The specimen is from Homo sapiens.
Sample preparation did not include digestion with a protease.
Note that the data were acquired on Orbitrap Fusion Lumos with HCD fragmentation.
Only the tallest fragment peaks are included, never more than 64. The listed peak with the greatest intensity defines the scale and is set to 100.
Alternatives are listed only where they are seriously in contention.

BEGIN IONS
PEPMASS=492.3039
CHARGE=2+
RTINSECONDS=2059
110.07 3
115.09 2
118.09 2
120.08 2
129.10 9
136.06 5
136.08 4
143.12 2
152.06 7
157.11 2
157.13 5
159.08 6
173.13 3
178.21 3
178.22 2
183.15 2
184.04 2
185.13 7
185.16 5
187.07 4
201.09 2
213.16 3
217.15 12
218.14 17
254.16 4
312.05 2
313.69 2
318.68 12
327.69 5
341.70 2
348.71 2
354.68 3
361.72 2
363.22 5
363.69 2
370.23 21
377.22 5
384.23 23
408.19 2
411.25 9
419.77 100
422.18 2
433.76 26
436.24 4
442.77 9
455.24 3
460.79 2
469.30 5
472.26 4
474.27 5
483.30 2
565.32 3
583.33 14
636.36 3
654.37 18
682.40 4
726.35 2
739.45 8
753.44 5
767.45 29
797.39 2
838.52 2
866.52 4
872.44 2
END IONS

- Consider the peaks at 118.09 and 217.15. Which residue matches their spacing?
  The gap is 99.06, which matches valine (V), residue mass 99.07.

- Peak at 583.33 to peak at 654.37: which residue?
  The gap amounts to 71.04; the matching residue is alanine (A) at residue mass 71.04.

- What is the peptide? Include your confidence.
  RPNSKALVV (high, 99%)

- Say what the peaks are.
  118.09 -> y(1), 217.15 -> y(2), 254.16 -> b(2), 455.24 -> b(4), 583.33 -> b(5), 654.37 -> b(6), 327.69 -> b(6)^2, 767.45 -> b(7), 384.23 -> b(7)^2, 866.52 -> b(8), 433.76 -> b(8)^2, 565.32 -> b(5)-H2O, 636.36 -> b(6)-H2O, 318.68 -> b(6)-H2O^2, 739.45 -> a(7), 838.52 -> a(8), 483.30 -> precursor-H2O^2